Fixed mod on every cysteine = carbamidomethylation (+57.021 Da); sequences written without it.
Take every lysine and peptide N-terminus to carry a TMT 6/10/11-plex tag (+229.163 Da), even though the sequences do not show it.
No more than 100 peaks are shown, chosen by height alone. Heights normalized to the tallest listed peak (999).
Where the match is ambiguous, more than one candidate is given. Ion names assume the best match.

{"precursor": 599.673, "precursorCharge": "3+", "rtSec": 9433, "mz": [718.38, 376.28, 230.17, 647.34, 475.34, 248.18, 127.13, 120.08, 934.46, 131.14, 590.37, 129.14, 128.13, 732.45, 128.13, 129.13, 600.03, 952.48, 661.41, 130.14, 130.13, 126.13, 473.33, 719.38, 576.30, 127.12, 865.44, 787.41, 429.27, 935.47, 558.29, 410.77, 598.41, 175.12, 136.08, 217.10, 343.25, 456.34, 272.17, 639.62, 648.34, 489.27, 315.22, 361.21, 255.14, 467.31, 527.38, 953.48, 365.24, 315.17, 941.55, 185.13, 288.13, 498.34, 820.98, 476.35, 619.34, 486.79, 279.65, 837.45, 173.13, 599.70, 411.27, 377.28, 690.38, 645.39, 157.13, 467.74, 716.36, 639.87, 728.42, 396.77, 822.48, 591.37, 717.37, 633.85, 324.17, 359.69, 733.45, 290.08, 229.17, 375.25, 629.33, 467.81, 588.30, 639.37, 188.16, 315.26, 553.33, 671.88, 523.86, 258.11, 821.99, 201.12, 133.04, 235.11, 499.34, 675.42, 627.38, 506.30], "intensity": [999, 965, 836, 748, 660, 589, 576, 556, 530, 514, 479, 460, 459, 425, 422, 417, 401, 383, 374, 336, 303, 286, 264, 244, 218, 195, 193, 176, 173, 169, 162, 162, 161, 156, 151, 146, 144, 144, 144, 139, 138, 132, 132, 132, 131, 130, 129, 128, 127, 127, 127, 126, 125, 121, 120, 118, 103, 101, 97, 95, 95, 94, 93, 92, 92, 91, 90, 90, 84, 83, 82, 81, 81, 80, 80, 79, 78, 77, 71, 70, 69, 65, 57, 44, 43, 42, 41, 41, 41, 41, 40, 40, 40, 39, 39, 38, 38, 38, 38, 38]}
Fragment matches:
y1 +K 376.28
y2 +V 475.34
y3 +D 590.37
y4 +A 661.41
y5 +A 732.45
b1 +M 361.21
b2 +Q 489.27
b3 +S 576.30
b4 +A 647.34
b5 +A 718.38
b6 +F 865.44
b7 +S 952.48
b3-H2O 558.29
b4-H2O 629.33
b7-H2O 934.46
a4 619.34
a5 690.38
a6 837.45
int(IA-CO) 157.13
int(SI-CO) 173.13
int(IA) 185.13
int(SI) 201.12
int(FS-H2O) 217.10
int(FS) 235.11
int(AAD) 258.11
immonium F 120.08
whole tag 230.17
tag reporter 126.13
tag reporter 127.12
tag reporter 127.13
tag reporter 128.13
tag reporter 128.13
tag reporter 129.13
tag reporter 129.14
tag reporter 130.13
tag reporter 130.14
tag reporter 131.14
y1 isotope 377.28
y2 isotope 476.35
y3 isotope 591.37
b4 isotope 648.34
b5 isotope 719.38
y5 isotope 733.45
b7-H2O isotope 935.47
b7 isotope 953.48
ID: MQSAAFSIAADVK [near certain]
Modifications: only the fixed ones; Formula: C74[13C]8H135N17[15N]2O23S; Calculated monoisotopic mass: 1795.9908 Da; Cleavages seen: 12 of 12; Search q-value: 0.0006; Protein match: YLP motif-containing protein 1 (YLPM1, P49750); Residues: 879-891; Species: Homo sapiens; Precursor neutral mass: 1795.997 Da

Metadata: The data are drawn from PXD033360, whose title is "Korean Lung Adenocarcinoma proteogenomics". Origin (species): Homo sapiens. Recorded for this sample: material: lung tissue; clinical group: never-smoker lung adenocarcinoma without EGFR or ALK alteration; extract: tryptic peptides, high-pH reversed-phase fraction, global proteome; fraction: 9. Proteolysis was carried out with trypsin. MS instrument: Q Exactive | fragmentation: HCD.